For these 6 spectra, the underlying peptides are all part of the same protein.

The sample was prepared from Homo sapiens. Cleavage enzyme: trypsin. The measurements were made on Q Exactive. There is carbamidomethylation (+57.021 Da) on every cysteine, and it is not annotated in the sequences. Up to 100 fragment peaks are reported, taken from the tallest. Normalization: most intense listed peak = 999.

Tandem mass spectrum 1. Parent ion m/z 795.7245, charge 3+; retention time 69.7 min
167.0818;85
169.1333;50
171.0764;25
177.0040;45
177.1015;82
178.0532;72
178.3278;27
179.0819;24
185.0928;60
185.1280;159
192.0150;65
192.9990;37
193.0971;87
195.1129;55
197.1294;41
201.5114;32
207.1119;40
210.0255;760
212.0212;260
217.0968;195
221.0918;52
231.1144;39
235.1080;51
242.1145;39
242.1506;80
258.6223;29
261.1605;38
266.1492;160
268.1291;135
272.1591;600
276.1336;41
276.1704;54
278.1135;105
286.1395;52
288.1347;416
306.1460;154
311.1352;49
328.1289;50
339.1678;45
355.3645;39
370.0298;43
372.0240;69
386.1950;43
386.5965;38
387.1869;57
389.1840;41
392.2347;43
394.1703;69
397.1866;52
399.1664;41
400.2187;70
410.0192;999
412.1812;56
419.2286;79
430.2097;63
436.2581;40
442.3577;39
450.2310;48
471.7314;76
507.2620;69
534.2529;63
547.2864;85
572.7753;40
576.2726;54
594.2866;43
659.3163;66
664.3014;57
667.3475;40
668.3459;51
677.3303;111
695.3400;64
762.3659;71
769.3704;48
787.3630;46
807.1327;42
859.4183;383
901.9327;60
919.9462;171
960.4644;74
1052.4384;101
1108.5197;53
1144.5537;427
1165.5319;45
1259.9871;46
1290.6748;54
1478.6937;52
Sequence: FSALQPPAPSGSTPSTPVEFDSR(+10.01)
Reliability: 99%
Assigned peaks:
| m/z | ion |
|---|---|
| 185.09 | y3-H2O(2+) |
| 185.13 | y1 |
| 207.11 | a2 |
| 217.10 | b2-H2O |
| 235.11 | b2 |
| 242.11 | internal PSG |
| 258.62 | y4-H2O(2+) |
| 266.15 | internal PPA |
| 268.13 | internal STP-H2O |
| 272.16 | y2 |
| 286.14 | internal STP |
| 288.13 | b3-H2O |
| 306.15 | b3 |
| 387.19 | y3 |
| 400.22 | internal SALQ |
| 419.23 | b4 |
| 430.21 | y7(2+) |
| 436.26 | internal LQPP |
| 450.23 | internal PPAPS |
| 471.73 | y8-H2O(2+) |
| 534.25 | y4 |
| 547.29 | b5 |
| 572.78 | y10(2+) |
| 695.34 | y13(2+) |
| 762.37 | y6 |
| 787.36 | y15(2+) |
| 859.42 | y7 |
| 919.95 | y18(2+) |
| 960.46 | y8 |
| 1144.55 | y10 |

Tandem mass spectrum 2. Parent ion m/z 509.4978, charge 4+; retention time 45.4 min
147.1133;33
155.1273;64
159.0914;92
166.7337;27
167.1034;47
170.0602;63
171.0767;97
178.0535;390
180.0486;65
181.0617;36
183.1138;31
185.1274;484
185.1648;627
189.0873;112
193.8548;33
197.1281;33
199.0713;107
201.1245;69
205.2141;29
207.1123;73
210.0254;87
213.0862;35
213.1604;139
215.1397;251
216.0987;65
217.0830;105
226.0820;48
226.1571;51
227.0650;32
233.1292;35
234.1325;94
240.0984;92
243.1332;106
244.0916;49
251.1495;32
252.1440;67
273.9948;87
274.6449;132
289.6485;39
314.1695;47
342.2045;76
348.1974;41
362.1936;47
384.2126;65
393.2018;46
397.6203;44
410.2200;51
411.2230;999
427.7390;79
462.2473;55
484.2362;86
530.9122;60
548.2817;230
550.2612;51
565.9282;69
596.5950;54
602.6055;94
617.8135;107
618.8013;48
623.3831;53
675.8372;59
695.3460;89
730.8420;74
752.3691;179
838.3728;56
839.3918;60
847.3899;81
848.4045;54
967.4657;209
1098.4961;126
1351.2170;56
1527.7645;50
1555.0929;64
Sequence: VLESEQDK(+8.01)MSQGFHPER(+10.01)
Reliability: 99%
Assigned peaks:
| m/z | ion |
|---|---|
| 185.13 | y1 |
| 185.16 | a2 |
| 189.09 | internal ES-CO |
| 199.07 | internal ES-H2O |
| 213.16 | b2 |
| 215.14 | internal LE-CO |
| 216.10 | internal SQ |
| 217.08 | internal ES |
| 243.13 | internal LE |
| 244.09 | internal QD |
| 252.14 | internal DK(+8.01) |
| 274.64 | y4(2+) |
| 314.17 | y2 |
| 342.20 | b3 |
| 411.22 | y3 |
| 484.24 | y8(2+) |
| 548.28 | y4 |
| 617.81 | y10(2+) |
| 695.35 | y5 |
| 730.84 | y12-NH3(2+) |
| 752.37 | y6 |
| 838.37 | y14-H2O(2+) |
| 847.39 | y14(2+) |
| 967.47 | y8 |
| 1098.50 | y9 |

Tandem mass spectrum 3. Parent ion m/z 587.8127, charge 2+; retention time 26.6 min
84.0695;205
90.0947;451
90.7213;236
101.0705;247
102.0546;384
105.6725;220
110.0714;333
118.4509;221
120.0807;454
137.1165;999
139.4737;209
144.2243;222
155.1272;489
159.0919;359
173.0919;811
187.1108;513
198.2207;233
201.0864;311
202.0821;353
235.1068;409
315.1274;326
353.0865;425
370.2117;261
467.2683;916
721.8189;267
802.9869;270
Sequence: AENAWK(+8.01)PSQK(+8.01)
Reliability: 99%
Assigned peaks:
| m/z | ion |
|---|---|
| 101.07 | Q immonium |
| 102.05 | E immonium |
| 137.12 | y1-H2O |
| 155.13 | y1 |
| 159.09 | W immonium |
| 173.09 | a2 |
| 201.09 | b2 |
| 315.13 | b3 |
| 370.21 | y3 |
| 467.27 | y4 |

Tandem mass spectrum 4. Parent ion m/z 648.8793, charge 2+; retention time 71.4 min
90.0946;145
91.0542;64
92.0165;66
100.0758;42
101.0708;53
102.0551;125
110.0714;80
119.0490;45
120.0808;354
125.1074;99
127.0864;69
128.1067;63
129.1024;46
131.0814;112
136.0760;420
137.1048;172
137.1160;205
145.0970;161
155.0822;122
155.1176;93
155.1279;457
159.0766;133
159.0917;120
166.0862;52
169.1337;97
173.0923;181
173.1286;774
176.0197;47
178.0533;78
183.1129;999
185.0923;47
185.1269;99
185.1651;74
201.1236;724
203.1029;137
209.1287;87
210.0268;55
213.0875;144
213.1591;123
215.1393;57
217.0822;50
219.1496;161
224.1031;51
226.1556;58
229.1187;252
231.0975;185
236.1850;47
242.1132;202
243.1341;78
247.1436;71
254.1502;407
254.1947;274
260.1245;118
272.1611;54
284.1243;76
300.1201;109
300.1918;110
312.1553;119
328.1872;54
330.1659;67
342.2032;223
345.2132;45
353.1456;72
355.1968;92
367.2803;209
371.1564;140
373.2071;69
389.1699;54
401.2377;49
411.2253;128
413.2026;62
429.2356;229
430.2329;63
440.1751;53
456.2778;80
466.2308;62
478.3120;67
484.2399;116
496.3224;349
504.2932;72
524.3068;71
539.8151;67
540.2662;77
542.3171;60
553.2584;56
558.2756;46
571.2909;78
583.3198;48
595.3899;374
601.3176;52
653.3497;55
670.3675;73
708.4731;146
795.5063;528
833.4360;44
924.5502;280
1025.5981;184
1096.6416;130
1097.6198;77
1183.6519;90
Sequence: LSATESIVEIVK(+8.01)
Reliability: 99%
Assigned peaks:
| m/z | ion |
|---|---|
| 102.06 | E immonium |
| 131.08 | internal SA-CO |
| 137.12 | y1-H2O |
| 145.10 | internal AT-CO |
| 155.08 | internal AT-H2O |
| 155.13 | y1 |
| 159.08 | internal SA |
| 173.09 | internal AT |
| 173.13 | a2 |
| 183.11 | b2-H2O |
| 185.17 | internal IV-CO |
| 201.12 | b2 |
| 203.10 | internal TE-CO |
| 213.09 | internal TE-H2O |
| 213.16 | internal IV |
| 215.14 | internal EI-CO |
| 217.08 | internal ES |
| 229.12 | internal VE |
| 231.10 | internal TE |
| 236.19 | y2-H2O |
| 242.11 | internal SAT-H2O |
| 243.13 | internal EI |
| 254.15 | b3-H2O |
| 254.19 | y2 |
| 260.12 | internal SAT |
| 272.16 | b3 |
| 300.19 | internal SIV |
| 312.16 | internal ESI-H2O |
| 330.17 | internal ESI |
| 342.20 | internal IVE |
| 345.21 | a4 |
| 355.20 | b4-H2O |
| 367.28 | y3 |
| 373.21 | b4 |
| 389.17 | internal SATE |
| 429.24 | internal ESIV |
| 478.31 | y4-H2O |
| 484.24 | b5-H2O |
| 496.32 | y4 |
| 504.29 | y9-H2O(2+) |
| 539.82 | y10-H2O(2+) |
| 595.39 | y5 |
| 708.47 | y6 |
| 795.51 | y7 |
| 924.55 | y8 |
| 1025.60 | y9 |
| 1096.64 | y10 |

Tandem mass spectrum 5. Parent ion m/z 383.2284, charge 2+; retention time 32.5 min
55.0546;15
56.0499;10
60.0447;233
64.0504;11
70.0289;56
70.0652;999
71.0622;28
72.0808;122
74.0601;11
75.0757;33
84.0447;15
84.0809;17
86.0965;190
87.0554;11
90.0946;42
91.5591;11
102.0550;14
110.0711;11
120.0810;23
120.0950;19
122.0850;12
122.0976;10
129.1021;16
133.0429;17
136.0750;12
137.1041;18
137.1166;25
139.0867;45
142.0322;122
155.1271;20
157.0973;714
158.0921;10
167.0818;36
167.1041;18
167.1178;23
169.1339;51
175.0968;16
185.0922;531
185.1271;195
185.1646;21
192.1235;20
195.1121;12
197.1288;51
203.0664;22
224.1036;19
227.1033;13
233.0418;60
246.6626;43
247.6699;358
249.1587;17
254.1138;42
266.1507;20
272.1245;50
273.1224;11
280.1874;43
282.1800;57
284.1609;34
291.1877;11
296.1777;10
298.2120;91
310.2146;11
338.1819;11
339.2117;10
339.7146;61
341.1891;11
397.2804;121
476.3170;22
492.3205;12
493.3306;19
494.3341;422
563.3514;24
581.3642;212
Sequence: SPSPVLR(+10.01)
Reliability: 99%
Assigned peaks:
| m/z | ion |
|---|---|
| 60.04 | a1 |
| 70.07 | P immonium |
| 72.08 | V immonium |
| 86.10 | L/I immonium |
| 157.10 | a2 |
| 167.08 | b2-H2O |
| 167.12 | y1-H2O |
| 169.13 | internal PV-CO |
| 185.09 | b2 |
| 185.13 | y1 |
| 197.13 | internal PV |
| 247.67 | y4(2+) |
| 254.11 | b3-H2O |
| 266.15 | internal SPV-H2O |
| 272.12 | b3 |
| 282.18 | y5-H2O(2+) |
| 284.16 | internal SPV |
| 291.19 | y5(2+) |
| 298.21 | y2 |
| 310.21 | internal PVL |
| 339.71 | y6(2+) |
| 397.28 | y3 |
| 494.33 | y4 |
| 563.35 | y5-H2O |
| 581.36 | y5 |

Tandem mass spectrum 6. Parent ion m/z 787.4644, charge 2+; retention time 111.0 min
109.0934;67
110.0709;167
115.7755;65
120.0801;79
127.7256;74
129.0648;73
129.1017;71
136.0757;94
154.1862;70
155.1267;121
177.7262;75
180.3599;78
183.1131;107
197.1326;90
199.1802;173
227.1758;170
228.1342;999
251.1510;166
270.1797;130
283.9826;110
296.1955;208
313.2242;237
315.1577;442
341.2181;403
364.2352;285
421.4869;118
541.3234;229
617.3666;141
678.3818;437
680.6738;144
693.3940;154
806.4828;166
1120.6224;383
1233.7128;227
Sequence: AGVLLSEILHLLCK(+8.01)
Reliability: 99%
Assigned peaks:
| m/z | ion |
|---|---|
| 110.07 | H immonium |
| 129.06 | b2 |
| 155.13 | y1 |
| 199.18 | internal LL-CO |
| 227.18 | internal LL |
| 228.13 | b3 |
| 251.15 | internal LH |
| 270.18 | internal GVL |
| 313.22 | a4 |
| 315.16 | y2 |
| 341.22 | b4 |
| 364.24 | internal ILH |
| 541.32 | y4 |
| 617.37 | y10(2+) |
| 678.38 | y5 |
| 1120.62 | y9 |
| 1233.71 | y10 |

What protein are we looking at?
Eukaryotic translation initiation factor 4 gamma 3 (EIF4G3, O43432).